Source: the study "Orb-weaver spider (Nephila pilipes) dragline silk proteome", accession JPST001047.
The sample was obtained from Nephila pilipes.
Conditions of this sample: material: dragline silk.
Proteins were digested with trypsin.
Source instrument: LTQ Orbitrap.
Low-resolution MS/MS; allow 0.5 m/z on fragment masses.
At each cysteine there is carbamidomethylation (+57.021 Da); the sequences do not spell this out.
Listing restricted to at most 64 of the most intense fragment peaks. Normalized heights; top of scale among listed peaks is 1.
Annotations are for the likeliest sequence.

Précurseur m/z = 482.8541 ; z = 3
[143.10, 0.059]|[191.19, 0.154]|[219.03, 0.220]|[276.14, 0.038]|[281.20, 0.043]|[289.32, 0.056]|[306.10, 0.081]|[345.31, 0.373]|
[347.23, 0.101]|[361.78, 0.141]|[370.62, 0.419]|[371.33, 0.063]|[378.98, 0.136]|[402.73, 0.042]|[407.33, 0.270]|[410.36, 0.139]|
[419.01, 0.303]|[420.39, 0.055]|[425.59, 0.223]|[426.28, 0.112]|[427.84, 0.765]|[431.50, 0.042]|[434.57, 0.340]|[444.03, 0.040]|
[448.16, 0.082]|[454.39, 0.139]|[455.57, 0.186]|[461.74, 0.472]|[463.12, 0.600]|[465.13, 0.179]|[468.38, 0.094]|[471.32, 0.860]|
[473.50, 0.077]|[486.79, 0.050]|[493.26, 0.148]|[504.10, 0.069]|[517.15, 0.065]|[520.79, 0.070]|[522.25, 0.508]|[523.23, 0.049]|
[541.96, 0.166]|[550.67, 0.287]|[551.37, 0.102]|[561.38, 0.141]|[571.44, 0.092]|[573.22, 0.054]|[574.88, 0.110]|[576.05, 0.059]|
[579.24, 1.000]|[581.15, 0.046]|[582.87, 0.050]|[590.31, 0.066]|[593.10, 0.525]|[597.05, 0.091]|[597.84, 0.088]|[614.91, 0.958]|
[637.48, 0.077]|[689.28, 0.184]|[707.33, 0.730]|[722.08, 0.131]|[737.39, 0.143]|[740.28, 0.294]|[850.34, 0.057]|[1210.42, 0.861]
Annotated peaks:
306.10 → y2
407.33 → y3
522.25 → y4
579.24 → y5
707.33 → y6
427.84 → y7++
493.26 → y8++
550.67 → y9++
614.91 → y10++
219.03 → b2
347.23 → b3
593.10 → b5
740.28 → b6
370.62 → b6++
434.57 → b7++
463.12 → b8++
520.79 → b9++
571.44 → b10++
689.28 → y6-H2O
345.31 → y6-H2O++
361.78 → b6-H2O++
850.34 → b7-H2O
425.59 → b7-H2O++
454.39 → b8-H2O++
523.23 → y4 isotope
Peptide: SMQDMM(ox)QGDTMR (confidence 0.98)
Backbone bonds with an ion: 9 of 11
Protein: Major ampullate spidroin 3C variant 1 (MaSp3C1, A0A8X6USJ2)
Protein positions: 23-34
Protein's organism: Nephila pilipes